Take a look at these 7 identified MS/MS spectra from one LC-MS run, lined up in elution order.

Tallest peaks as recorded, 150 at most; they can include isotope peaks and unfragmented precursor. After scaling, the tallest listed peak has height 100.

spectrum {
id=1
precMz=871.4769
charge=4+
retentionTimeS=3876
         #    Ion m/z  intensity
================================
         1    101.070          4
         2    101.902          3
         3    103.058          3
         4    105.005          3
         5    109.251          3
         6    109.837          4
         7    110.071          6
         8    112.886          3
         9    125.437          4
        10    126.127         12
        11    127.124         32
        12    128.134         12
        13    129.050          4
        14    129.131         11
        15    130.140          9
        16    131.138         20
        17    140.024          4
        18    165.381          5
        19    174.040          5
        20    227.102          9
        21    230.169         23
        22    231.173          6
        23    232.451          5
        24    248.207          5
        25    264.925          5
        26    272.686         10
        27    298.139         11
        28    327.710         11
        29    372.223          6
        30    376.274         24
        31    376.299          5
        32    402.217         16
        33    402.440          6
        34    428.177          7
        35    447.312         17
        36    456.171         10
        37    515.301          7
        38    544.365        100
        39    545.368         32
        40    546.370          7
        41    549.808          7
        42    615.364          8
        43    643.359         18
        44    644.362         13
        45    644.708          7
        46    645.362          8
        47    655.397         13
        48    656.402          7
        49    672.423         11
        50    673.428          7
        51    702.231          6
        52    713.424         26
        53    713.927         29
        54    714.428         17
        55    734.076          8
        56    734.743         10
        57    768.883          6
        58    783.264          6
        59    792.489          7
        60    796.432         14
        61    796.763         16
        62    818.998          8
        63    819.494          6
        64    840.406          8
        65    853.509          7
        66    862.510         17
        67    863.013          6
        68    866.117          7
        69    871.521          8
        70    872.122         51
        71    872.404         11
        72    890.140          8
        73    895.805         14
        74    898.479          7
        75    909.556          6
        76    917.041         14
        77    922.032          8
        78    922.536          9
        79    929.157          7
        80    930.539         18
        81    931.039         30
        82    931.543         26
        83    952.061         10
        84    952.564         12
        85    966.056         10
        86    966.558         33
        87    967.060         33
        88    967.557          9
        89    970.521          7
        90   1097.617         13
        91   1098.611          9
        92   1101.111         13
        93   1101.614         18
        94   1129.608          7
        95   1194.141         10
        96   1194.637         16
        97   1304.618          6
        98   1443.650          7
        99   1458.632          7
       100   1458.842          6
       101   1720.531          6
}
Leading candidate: [+229.1629]-GDIQPSAAVK[+229.1629]PLSHAPGN[+0.9840]GEPEAQQPAK[+229.1629]
How sure: highly likely, 85%
Error: +0.3 ppm | Protein match: Annexin (ANXA13, A0ABI7YC11) | Precursor neutral mass: 3481.878 Da
Identified fragments: y3+ (544.365), reporter (127.124), y3+ isotope (545.368), b14++ isotope (931.039), b10++ isotope (713.927), b14++ 2nd isotope (931.543), b10++ (713.424), y1+ (376.274), whole tag (230.169), reporter (131.138), b4+ (643.359), b14++ (930.539), b10++ 2nd isotope (714.428), y2+ (447.312), b2+ (402.217), y8+ (1097.617), y4-NH3+ (655.397), b4+ isotope (644.362), reporter (126.127), reporter (128.134), y4+ (672.423), reporter (129.131), internal PEA (298.139), y3++ (272.686), b15++ (966.056), internal PGN[+0.9840]GE (456.171), b14-NH3++ isotope (922.536), internal EP (227.102), y8+ isotope (1098.611), reporter (130.140), b4+ 2nd isotope (645.362), a4+ (615.364), b14-NH3++ (922.032), b18+++ (734.076), y3+ 2nd isotope (546.370), b3+ (515.301), b7+ (898.479), y4-NH3+ isotope (656.402), y4+ isotope (673.428), immonium H (110.071), whole tag isotope (231.173), immonium Q (101.070)

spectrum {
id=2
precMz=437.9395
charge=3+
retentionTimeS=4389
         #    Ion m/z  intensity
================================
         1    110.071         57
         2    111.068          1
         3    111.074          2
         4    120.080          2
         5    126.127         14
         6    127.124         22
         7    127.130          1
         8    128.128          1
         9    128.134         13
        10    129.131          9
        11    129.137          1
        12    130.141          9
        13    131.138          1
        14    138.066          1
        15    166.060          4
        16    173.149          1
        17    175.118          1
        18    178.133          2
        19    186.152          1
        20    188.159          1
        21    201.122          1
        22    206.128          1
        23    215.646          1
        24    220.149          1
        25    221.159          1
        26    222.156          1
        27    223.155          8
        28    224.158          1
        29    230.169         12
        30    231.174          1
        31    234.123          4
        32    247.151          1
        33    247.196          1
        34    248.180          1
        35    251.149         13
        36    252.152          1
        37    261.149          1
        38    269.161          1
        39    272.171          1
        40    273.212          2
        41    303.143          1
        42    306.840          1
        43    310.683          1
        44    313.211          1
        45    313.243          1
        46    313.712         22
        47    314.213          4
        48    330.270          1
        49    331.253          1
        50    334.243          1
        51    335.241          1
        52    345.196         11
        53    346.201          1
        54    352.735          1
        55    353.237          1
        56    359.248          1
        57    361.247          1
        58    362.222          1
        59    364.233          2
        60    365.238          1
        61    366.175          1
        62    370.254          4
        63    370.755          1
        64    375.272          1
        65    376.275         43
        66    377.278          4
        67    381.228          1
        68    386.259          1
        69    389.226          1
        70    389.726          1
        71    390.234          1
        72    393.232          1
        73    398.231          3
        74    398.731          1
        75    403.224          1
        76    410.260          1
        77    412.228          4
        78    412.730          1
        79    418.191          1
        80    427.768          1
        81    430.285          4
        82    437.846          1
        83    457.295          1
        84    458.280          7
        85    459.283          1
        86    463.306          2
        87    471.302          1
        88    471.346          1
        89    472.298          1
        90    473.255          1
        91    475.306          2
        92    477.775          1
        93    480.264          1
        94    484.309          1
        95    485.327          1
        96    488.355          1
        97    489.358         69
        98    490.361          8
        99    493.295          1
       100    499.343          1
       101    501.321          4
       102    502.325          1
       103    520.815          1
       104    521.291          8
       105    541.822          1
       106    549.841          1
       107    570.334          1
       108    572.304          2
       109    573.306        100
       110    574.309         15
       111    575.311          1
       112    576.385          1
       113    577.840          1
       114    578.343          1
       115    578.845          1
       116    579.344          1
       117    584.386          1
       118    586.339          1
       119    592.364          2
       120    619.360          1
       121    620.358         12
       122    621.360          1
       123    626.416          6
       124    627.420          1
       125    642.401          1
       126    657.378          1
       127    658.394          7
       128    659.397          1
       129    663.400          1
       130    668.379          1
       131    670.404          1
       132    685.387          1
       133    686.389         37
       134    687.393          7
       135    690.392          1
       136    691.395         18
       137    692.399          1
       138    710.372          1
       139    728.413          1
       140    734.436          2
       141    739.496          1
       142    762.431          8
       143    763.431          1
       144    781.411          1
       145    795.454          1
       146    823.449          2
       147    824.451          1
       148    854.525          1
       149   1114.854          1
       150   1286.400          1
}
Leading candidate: [+229.1629]-DIDLHLK[+229.1629]
How sure: almost certain, 99%
Error: +0.2 ppm | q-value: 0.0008 | Protein match: AHNAK nucleoprotein (AHNAK, A0ABI8ARF9) | Precursor neutral mass: 1310.797 Da
Identified fragments: b3+ (573.306), y2+ (489.358), immonium H (110.071), y1+ (376.275), b4+ (686.389), reporter (127.124), y3++ (313.712), b3+ isotope (574.309), reporter (126.127), reporter (128.134), internal LH (251.149), whole tag (230.169), b1+ (345.196), reporter (130.141), reporter (129.131), y2+ isotope (490.361), internal LH-CO (223.155), b2+ (458.280), b4+ isotope (687.393), a4+ (658.394), y3+ (626.416), b5++ (412.228), y3++ isotope (314.213), y1+ isotope (377.278), y4++ (370.254), a2+ (430.285), y6-H2O++ (475.306), b5+ (823.449), immonium H isotope (111.074), internal LHL (364.233), y3+ isotope (627.420), y4++ isotope (370.755), reporter (128.128), a5+ (795.454), y1-NH3+ (359.248), b2+ isotope (459.283), internal LH isotope (252.152), a4+ isotope (659.397), b5++ isotope (412.730), reporter (131.138), reporter (127.130), b3+ 2nd isotope (575.311), reporter (129.137), b1+ isotope (346.201), y4+ (739.496), b5+ isotope (824.451), y5++ (427.768), b5-H2O++ (403.224), y6++ (484.309), internal LHL isotope (365.238), y2-H2O+ (471.346), whole tag isotope (231.174), b4-H2O+ (668.379), y5+ (854.525), internal DLH (366.175), internal LH-CO isotope (224.158)

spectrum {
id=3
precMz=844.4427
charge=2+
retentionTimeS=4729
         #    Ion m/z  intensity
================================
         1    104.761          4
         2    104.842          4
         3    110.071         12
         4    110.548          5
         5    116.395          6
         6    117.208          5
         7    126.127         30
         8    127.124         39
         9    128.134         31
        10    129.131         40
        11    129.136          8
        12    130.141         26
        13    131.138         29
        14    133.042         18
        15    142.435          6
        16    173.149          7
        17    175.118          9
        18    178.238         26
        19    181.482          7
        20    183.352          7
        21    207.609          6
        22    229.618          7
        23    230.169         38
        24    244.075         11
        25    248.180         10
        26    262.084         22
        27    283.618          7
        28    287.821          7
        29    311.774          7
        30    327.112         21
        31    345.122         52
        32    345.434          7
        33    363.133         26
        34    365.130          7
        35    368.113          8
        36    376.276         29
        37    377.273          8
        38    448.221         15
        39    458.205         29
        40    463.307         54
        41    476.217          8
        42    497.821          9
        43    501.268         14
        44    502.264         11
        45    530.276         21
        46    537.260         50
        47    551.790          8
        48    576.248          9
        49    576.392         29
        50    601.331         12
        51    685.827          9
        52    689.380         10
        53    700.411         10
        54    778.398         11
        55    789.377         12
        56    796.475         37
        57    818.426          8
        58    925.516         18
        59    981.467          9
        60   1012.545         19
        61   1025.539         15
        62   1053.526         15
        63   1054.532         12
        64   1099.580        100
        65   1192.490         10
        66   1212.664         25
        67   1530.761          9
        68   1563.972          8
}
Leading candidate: C[+57.0215]TTLISSEGYISK[+229.1629]
How sure: almost certain, 99%
Error: +0.4 ppm | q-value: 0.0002 | Protein match: Polymeric immunoglobulin receptor (PIGR, A0ABI7W8F2) | Precursor neutral mass: 1686.871 Da
Identified fragments: y8+ (1099.580), y2+ (463.307), b3-H2O+ (345.122), reporter (129.131), reporter (127.124), whole tag (230.169), y5+ (796.475), reporter (128.134), reporter (126.127), y1+ (376.276), reporter (131.138), b4-H2O+ (458.205), y3+ (576.392), reporter (130.141), b3+ (363.133), y9+ (1212.664), b2+ (262.084), y7+ (1012.545), y6+ (925.516), a1+ (133.042), a4+ (448.221), b2-H2O+ (244.075), b4+ (476.217), reporter (129.136)

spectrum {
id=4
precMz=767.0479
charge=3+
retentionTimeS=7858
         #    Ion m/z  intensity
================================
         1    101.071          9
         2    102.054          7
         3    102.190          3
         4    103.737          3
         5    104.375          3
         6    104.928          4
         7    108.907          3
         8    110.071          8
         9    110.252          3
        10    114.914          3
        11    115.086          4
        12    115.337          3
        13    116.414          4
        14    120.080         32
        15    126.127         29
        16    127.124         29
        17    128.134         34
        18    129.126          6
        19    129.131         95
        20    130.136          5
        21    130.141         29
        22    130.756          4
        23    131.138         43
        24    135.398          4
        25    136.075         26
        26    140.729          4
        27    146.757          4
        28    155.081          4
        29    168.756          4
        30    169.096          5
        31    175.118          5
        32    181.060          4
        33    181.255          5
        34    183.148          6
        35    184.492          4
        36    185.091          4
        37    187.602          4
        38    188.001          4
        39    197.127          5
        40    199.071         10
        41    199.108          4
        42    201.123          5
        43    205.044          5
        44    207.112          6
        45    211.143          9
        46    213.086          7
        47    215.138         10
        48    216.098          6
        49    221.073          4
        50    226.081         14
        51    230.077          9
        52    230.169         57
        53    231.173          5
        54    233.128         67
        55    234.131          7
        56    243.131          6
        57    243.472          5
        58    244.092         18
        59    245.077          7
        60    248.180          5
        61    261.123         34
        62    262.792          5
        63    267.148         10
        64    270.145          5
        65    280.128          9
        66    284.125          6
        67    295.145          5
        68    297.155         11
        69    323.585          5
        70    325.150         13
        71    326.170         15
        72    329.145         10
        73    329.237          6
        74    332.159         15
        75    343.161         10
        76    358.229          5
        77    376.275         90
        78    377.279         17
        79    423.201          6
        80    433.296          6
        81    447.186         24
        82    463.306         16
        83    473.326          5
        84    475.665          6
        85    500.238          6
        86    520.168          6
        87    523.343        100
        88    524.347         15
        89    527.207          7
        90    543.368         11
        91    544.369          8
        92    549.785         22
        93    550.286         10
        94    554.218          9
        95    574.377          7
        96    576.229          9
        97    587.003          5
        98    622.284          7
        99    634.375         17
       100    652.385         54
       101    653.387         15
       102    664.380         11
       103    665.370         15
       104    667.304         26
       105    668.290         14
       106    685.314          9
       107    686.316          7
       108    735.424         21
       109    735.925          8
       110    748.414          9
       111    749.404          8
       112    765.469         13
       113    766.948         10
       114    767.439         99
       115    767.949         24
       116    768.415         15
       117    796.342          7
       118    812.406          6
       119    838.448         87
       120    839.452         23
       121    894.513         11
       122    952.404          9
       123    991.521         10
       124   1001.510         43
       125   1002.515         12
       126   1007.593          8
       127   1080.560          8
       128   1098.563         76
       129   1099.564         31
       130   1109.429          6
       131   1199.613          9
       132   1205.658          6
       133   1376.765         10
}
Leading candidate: ENVDNLQSSLTPYADEFK[+229.1629]
How sure: almost certain, 99%
Error: +0.0 ppm | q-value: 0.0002 | Protein match: Apolipoprotein A-IV (APOA4, M3W955) | Precursor neutral mass: 2298.122 Da
Identified fragments: y2+ (523.343), reporter (129.131), y1+ (376.275), y5+ (838.448), y7+ (1098.563), internal PY-CO (233.128), whole tag (230.169), y3+ (652.385), reporter (131.138), y6+ (1001.510), reporter (128.134), internal PY (261.123), immonium F (120.080), y7+ isotope (1099.564), reporter (130.141), reporter (126.127), reporter (127.124), b6-H2O+ (667.304), immonium Y (136.075), internal PYAD (447.186), y5+ isotope (839.452), y7++ (549.785), b2+ (244.092), y3-H2O+ (634.375), y1+ isotope (377.279), y3+ isotope (653.387), internal PYA (332.159), y2+ isotope (524.347), b6-NH3+ (668.290), b2-H2O+ (226.081), b3-H2O+ (325.150), y6+ isotope (1002.515), b3+ (343.161), internal NVD (329.145), y7++ isotope (550.286), internal LT (215.138), y8+ (1199.613), b6+ (685.314), internal DN (230.077), internal PYADE (576.229), immonium Q (101.071), b5-H2O+ (554.218), y4-H2O+ (749.404), y7-H2O+ (1080.560), internal DE (245.077), b6+ isotope (686.316), a1+ (102.054), b7-NH3+ (796.342), internal PY-CO isotope (234.131), reporter (129.126), a2+ (216.098), whole tag isotope (231.173), internal SL (201.123), reporter (130.136), internal LT-H2O (197.127), internal TP (199.108)

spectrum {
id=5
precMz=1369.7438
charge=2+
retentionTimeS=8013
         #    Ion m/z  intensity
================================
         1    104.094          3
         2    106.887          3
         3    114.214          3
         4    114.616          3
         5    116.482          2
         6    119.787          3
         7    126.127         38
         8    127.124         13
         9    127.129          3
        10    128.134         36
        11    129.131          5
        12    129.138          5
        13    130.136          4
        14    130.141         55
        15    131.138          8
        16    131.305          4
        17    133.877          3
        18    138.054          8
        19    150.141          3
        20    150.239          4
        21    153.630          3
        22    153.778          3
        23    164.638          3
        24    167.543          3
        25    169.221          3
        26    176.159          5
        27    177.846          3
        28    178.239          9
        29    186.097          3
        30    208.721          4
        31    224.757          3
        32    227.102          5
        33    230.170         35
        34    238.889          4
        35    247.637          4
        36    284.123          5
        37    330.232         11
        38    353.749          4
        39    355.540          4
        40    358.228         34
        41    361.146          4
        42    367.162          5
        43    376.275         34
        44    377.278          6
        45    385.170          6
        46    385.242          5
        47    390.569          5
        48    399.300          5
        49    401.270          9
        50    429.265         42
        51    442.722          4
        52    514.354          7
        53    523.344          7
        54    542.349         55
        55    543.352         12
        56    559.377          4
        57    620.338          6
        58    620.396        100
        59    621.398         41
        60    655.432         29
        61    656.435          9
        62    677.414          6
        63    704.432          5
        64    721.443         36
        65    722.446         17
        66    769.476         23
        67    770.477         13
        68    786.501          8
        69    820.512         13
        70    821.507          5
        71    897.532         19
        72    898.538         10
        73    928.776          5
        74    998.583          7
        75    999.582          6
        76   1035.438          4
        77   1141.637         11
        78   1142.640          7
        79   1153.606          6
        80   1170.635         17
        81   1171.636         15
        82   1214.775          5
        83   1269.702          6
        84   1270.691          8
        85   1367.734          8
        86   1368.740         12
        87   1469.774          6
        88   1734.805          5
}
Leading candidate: [+229.1629]-QALLNQTGDVTPEGTYVTPFK[+229.1629] as its M+1 isotope
How sure: almost certain, 99%
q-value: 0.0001 | Protein match: Acyl-coenzyme A oxidase (ACOX3, A0ABI7Z2U2) | Precursor neutral mass: 2737.473 Da (M+1 peak)
Identified fragments: y3+ (620.396), b3+ (542.349), reporter (130.141), b2+ (429.265), y3+ isotope (621.398), reporter (126.127), reporter (128.134), y4+ (721.443), whole tag (230.170), b1+ (358.228), y1+ (376.275), b4+ (655.432), b5+ (769.476), b6+ (897.532), b9+ (1170.635), y4+ isotope (722.446), b9+ isotope (1171.636), y5+ (820.512), b5+ isotope (770.477), reporter (127.124), b3+ isotope (543.352), y10+ isotope (1368.740), y8+ (1141.637), a1+ (330.232), b6+ isotope (898.538), b4+ isotope (656.435), a2+ (401.270), y10+ (1367.734), reporter (131.138), y9+ (1270.691), a9+ (1142.640), a3+ (514.354), b7+ (998.583), y2+ (523.344), b9-NH3+ (1153.606), y1+ isotope (377.278), b10+ (1269.702), internal TPEG (385.170), b7+ isotope (999.582), reporter (129.131), reporter (129.138), internal PE (227.102), internal PEG (284.123), reporter (130.136), reporter (127.129)

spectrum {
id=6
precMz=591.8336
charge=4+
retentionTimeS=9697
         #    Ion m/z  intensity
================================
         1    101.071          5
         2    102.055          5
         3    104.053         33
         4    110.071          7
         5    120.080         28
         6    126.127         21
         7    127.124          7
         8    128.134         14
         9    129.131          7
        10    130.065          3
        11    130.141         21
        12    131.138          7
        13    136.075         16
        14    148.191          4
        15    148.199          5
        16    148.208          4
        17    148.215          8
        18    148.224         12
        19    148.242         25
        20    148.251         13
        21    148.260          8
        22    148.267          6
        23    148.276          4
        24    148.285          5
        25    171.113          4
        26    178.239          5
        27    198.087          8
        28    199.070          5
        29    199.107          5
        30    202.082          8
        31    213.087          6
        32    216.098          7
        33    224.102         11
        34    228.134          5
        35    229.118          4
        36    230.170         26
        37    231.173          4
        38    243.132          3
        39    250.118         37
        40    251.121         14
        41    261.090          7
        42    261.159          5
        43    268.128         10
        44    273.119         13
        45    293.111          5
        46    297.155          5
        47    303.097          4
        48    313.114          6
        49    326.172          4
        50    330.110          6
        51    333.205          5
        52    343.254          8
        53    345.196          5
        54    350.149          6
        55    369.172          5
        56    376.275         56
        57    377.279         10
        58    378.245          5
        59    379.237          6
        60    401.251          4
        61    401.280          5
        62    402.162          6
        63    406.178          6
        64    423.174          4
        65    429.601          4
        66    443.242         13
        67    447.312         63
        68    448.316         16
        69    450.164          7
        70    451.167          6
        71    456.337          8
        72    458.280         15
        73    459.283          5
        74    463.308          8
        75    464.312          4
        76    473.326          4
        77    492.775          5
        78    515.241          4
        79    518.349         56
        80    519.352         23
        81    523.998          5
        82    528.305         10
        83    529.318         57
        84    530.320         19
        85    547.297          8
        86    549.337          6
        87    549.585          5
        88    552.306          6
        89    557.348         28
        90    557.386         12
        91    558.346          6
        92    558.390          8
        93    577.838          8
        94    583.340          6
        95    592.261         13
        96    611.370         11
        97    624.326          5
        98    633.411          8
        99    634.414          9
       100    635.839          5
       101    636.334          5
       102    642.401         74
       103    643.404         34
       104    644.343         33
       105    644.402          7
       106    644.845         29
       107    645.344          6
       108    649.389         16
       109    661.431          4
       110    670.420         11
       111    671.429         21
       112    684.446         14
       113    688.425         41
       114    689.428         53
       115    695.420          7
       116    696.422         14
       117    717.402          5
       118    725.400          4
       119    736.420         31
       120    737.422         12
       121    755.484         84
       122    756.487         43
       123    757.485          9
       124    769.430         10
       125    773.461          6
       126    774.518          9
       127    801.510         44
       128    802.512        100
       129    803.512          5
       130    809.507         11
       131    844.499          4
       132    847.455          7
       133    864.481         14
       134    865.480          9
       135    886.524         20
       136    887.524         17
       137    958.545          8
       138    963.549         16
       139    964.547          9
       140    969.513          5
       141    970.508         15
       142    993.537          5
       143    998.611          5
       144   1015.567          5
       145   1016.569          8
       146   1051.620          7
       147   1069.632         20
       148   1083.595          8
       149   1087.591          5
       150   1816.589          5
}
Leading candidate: [+229.1629]-ALDLLMESNAIVQSMAAK[+229.1629] as its M+1 isotope
How sure: almost certain, 99%
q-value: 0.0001 | Protein match: Aminotransferase class I/classII large domain-containing protein (GCAT, A0ABI8A3Y7) | Precursor neutral mass: 2363.305 Da (M+1 peak)
Identified fragments: b5+ (755.484), b4+ (642.401), y2+ (447.312), b3+ (529.318), y3+ (518.349), y1+ (376.275), b5+ isotope (756.487), b4+ isotope (643.404), immonium M (104.053), y5+ (736.420), whole tag (230.170), y3+ isotope (519.352), reporter (126.127), reporter (130.141), b6+ (886.524), b3+ isotope (530.320), b6+ isotope (887.524), y7+ (963.549), y4+ (649.389), y2+ isotope (448.316), y6+ (864.481), reporter (128.134), internal SNA (273.119), y5+ isotope (737.422), y1+ isotope (377.279), y7+ isotope (964.547), b5+ 2nd isotope (757.485), y6+ isotope (865.480), b7+ isotope (1016.569), reporter (127.124), b4+ 2nd isotope (644.402), reporter (129.131), y6-NH3+ (847.455), reporter (131.138), internal ESNA (402.162), immonium E (102.055), b7+ (1015.567), immonium Q (101.071), whole tag isotope (231.173)

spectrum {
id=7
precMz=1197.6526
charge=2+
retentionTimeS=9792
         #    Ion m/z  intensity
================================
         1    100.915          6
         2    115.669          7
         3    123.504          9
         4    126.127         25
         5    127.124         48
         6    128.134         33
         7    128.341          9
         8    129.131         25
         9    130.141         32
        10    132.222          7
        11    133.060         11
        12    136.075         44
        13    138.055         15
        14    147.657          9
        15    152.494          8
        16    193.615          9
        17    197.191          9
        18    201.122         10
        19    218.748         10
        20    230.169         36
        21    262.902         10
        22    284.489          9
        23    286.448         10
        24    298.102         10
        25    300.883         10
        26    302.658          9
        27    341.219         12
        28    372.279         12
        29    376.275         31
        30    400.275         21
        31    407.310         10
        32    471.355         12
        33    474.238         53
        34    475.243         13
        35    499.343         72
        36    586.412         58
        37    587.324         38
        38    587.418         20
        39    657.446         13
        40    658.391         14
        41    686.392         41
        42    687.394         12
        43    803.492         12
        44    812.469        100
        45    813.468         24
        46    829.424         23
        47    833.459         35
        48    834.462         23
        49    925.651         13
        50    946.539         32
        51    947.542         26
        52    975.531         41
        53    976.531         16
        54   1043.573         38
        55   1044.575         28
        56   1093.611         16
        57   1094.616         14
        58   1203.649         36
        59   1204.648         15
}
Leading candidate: [+229.1629]-EDLVFIFWAPEC[+57.0215]APLK[+229.1629] as its M+1 isotope
How sure: almost certain, 99%
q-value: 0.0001 | Protein match: ADF-H domain-containing protein (MANF, A0ABI7ZQ15) | Precursor neutral mass: 2393.291 Da (M+1 peak)
Identified fragments: y3+ (586.412), b2+ (474.238), reporter (127.124), b4+ (686.392), b3+ (587.324), y7+ (1043.573), whole tag (230.169), b5+ (833.459), reporter (128.134), reporter (130.141), b6+ (946.539), y1+ (376.275), y7+ isotope (1044.575), b6+ isotope (947.542), reporter (129.131), reporter (126.127), b5+ isotope (834.462), y3+ isotope (587.418), b7+ (1093.611), b7+ isotope (1094.616), a4+ (658.391), b2+ isotope (475.243), y4+ (657.446), b4+ isotope (687.394)

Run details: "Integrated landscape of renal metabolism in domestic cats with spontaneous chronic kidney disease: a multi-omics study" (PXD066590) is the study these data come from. The sample under study is from Felis catus. Sample conditions: material: kidney cortex. Proteins were subjected to digestion with trypsin. Instrument = Orbitrap Fusion Lumos.